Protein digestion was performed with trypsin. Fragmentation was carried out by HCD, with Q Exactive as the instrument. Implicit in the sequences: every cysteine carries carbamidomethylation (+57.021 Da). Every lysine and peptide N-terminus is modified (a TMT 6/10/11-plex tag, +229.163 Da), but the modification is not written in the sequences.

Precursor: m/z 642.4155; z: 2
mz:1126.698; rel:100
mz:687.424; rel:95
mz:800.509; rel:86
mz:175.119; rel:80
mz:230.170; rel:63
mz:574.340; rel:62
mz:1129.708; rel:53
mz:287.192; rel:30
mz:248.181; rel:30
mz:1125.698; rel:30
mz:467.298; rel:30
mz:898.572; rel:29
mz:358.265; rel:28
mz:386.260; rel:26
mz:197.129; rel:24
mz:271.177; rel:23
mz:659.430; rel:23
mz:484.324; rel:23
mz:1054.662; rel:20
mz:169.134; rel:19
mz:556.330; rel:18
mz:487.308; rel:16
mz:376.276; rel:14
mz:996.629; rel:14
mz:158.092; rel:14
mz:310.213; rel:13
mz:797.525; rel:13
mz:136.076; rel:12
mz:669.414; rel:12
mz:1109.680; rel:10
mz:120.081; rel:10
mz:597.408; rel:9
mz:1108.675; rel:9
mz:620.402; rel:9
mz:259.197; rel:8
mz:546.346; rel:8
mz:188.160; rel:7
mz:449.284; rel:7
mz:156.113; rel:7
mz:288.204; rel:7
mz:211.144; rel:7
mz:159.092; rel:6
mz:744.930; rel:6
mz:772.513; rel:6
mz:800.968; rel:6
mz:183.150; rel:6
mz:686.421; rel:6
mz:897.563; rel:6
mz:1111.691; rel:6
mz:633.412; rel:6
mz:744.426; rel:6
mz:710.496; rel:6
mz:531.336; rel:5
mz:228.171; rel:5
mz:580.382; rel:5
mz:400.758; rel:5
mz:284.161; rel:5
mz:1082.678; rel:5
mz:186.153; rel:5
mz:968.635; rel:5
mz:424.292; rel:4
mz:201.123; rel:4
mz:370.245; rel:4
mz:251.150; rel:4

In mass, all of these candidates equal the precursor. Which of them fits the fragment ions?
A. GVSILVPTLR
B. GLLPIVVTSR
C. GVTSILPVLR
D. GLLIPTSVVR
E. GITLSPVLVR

C, i.e. GVTSILPVLR. Totals of matched b and y ions: 6 for A, 2 for B, 15 for C, 2 for D and 3 for E.

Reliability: confident
Peaks accounted for:
175.119 y1
288.204 y2
484.324 y4
597.408 y5
710.496 y6
797.525 y7
898.572 y8
287.192 b1
386.260 b2
487.308 b3
574.340 b4
687.424 b5
800.509 b6
897.563 b7
996.629 b8
158.092 y1-NH3
271.177 y2-NH3
370.245 y3-NH3
467.298 y4-NH3
580.382 y5-NH3
556.330 b4-H2O
669.414 b5-H2O
259.197 a1
358.265 a2
546.346 a4
659.430 a5
772.513 a6
968.635 a8
633.412 p-H2O²⁺
169.134 internal PV-CO
183.150 internal LP-CO
197.129 internal PV
201.123 internal VT
211.144 internal LP
310.213 internal LPV
230.170 tag ion